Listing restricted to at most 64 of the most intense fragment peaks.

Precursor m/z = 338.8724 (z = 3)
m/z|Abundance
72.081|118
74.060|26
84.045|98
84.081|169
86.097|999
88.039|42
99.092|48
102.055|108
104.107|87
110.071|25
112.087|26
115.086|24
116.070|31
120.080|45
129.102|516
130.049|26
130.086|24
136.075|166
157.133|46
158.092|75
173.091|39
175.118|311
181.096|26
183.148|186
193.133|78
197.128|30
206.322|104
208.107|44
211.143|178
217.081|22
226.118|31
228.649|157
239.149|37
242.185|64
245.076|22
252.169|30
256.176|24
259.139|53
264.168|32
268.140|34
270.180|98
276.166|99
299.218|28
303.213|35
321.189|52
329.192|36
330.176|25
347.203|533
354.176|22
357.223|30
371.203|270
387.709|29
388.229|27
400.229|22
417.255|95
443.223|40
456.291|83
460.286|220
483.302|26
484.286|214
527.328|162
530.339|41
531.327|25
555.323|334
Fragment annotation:
y1: 175.118
y2: 276.166
y3: 347.203
y4: 460.286
y5: 531.327
b2: 256.176
b3: 371.203
b4: 484.286
b5: 555.323
y1-NH3: 158.092
y2-NH3: 259.139
y3-H2O: 329.192
y3-NH3: 330.176
b2-NH3: 239.149
b2-NH3^2: 120.080
b3-NH3: 354.176
a4: 456.291
a5: 527.328
internal-AT: 173.091
immonium V: 72.081
immonium T: 74.060
immonium L/I: 86.097
immonium D: 88.039
immonium R-NH3: 112.087
Proposed peptide: VRDIAIATR
Confidence: confident
Modifications: none
Calculated monoisotopic mass: 1013.5982 Da
Precursor mass error: -2.8 ppm
Species: Mus musculus

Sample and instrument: Sample from Mus musculus. Sample conditions: genotype: wild type; treatment: anti-MCCA antibody pull-down. Cleaved with trypsin. MS/MS on Q Exactive, fragmentation by HCD.